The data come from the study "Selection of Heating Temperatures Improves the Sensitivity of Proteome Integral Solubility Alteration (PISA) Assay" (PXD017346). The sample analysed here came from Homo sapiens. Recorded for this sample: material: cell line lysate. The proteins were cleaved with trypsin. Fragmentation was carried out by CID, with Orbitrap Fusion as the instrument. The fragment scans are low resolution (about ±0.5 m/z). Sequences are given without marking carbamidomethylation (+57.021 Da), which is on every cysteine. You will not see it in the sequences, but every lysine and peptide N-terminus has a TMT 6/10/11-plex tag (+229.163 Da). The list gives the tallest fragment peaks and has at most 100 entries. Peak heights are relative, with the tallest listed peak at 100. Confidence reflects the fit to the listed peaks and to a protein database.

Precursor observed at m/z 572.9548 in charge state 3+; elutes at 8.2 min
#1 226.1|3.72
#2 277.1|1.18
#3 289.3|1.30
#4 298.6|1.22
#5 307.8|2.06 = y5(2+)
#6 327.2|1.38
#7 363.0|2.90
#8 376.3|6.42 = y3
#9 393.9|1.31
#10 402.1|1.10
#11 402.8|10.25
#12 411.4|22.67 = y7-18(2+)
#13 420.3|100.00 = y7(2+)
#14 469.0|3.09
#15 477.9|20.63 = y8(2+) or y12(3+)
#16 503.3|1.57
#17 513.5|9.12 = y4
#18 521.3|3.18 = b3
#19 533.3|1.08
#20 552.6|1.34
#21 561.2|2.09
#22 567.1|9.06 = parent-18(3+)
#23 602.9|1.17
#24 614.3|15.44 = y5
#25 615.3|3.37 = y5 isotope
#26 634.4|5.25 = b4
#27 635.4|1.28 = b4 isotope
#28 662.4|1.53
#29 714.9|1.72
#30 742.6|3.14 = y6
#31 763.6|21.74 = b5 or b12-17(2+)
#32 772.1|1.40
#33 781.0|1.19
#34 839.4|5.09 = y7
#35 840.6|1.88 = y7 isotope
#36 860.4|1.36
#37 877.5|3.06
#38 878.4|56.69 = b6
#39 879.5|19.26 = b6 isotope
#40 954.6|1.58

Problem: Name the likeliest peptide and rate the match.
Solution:
1. GFSLEDPQTHSNR (confident)